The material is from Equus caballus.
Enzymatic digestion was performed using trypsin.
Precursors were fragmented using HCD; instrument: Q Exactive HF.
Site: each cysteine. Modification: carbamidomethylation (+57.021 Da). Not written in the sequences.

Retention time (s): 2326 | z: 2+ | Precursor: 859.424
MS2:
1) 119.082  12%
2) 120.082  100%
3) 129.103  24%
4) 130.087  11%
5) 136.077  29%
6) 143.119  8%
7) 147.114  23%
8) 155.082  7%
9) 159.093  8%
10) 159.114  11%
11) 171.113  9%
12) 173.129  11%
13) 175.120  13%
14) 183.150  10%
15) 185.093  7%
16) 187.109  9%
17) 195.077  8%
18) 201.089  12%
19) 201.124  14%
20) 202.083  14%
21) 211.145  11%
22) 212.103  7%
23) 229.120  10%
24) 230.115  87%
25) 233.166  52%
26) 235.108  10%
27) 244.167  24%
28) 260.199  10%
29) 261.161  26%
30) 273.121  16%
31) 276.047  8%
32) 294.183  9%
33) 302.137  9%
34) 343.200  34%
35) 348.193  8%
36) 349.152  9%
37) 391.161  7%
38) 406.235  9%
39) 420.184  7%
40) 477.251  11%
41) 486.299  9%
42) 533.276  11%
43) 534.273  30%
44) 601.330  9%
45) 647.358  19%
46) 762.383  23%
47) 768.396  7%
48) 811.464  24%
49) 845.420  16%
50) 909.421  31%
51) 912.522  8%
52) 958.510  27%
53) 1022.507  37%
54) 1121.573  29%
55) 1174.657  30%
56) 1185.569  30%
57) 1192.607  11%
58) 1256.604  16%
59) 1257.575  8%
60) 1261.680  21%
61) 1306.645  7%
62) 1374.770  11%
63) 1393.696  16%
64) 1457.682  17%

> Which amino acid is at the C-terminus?
Lysine (K).

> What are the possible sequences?
LFSNAYLM[Oxidation]DLGGCLK [99%]

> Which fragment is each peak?
147.114 is y1; 260.199 is y2; 477.251 is y4; 534.273 is y5; 647.358 is y6; 762.383 is y7; 909.421 is y8; 1022.507 is y9; 1185.569 is y10; 1256.604 is y11; 1457.682 is y13; 261.161 is b2; 348.193 is b3; 533.276 is b5; 129.103 is y1-18; 130.087 is y1-17; 845.420 is y8-64; 958.510 is y9-64; 1121.573 is y10-64; 1192.607 is y11-64; 1306.645 is y12-64; 233.166 is a2; 143.119 is internal LG-28; 171.113 is internal LG; 201.124 is internal DL-28; 202.083 is internal SN; 229.120 is internal DL; 235.108 is internal FS; 273.121 is internal SNA; 349.152 is internal FSN; 120.082 is F immonium; 136.077 is Y immonium

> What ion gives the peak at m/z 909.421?
Ion y8 is the peak at m/z 909.421: the last 8 residues (MDLGGCLK), charge 1+.

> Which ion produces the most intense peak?
The signal at m/z 120.082 corresponds to F immonium, namely the immonium ion of phenylalanine.

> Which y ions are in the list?
y1, y2, y4, y5, y6, y7, y8, y9, y10, y11 and y13.

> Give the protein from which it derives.
Aldehyde dehydrogenase 1A1 (ALDH1A1, P15437), residues 114 to 128.